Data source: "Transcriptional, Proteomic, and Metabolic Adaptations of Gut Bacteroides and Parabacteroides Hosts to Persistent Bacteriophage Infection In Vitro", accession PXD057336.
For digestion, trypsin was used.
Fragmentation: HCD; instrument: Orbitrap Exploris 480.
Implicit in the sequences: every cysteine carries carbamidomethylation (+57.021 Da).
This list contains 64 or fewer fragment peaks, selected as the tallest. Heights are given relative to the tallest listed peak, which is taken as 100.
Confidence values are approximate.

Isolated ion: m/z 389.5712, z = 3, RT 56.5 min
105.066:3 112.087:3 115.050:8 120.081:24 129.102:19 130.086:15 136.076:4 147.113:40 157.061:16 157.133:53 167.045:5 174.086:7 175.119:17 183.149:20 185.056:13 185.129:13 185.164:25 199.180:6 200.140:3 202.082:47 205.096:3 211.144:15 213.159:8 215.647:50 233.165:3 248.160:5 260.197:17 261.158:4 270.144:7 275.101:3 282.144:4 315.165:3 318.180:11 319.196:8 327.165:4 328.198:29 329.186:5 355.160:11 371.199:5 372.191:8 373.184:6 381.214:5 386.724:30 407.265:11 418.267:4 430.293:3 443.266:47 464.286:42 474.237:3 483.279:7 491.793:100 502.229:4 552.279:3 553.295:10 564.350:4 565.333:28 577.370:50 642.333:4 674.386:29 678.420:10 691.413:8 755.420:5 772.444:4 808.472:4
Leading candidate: AIPLINDVRR [0.99]
PTMs: none | Elemental formula: C51H91N17O14 | Calculated monoisotopic mass: 1165.6931 Da | Mass error: -1.2 ppm | Intensity explained: 39% | Bond coverage: 5 of 9 | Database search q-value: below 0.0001 | Precursor neutral mass: 1165.692 Da
Assigned peaks:
imm R-NH3	112.087
a2	157.133
y1	175.119
b2	185.129
y3++	215.647
y8+++	328.198
y6++	386.724
y3	430.293
y7++	443.266
y8-NH3++	483.279
y8++	491.793
internal PLIND	553.295
y5-NH3	642.333
y6-NH3	755.420
y6	772.444
Probable second peptide in the scan: SNLGFLK (2+, m/z 389.73): y1 147.113, b2 202.082, y2 260.197, b3 315.165, y3 407.265, y4 464.286, y5 577.370, y6 691.413